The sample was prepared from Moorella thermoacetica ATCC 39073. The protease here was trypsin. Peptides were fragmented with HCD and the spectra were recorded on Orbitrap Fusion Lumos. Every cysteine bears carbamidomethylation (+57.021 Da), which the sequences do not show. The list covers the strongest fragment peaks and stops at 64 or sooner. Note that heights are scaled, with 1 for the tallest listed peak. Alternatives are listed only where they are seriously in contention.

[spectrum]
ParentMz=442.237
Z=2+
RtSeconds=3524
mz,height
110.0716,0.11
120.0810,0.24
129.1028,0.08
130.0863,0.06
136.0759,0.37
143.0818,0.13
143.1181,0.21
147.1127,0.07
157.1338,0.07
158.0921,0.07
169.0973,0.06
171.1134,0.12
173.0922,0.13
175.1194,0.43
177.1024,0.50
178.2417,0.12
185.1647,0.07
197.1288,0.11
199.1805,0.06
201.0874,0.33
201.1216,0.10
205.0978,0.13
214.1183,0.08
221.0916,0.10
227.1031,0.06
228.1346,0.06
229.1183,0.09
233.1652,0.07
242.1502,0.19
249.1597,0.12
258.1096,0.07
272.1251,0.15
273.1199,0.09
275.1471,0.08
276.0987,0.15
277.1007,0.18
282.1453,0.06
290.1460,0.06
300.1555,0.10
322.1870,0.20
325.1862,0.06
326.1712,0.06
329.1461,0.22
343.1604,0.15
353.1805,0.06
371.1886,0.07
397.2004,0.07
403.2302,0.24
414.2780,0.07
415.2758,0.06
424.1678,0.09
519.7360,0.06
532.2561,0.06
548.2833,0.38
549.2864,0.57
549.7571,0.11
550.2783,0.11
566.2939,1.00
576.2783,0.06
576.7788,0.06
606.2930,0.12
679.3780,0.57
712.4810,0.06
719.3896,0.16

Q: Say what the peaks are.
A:
y1 +R: 175.1194
y2 +D: 290.1460
y3 +L: 403.2302
y4 +Y: 566.2939
y5 +I: 679.3780
b2 +GF: 205.0978
y1-NH3: 158.0921
y2-NH3: 273.1199
y4-H2O: 548.2833
a2: 177.1024
internal LD-CO: 201.1216
internal LD: 229.1183
immonium F: 120.0810
immonium Y: 136.0759

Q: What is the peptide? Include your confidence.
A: GFIYLDR - confident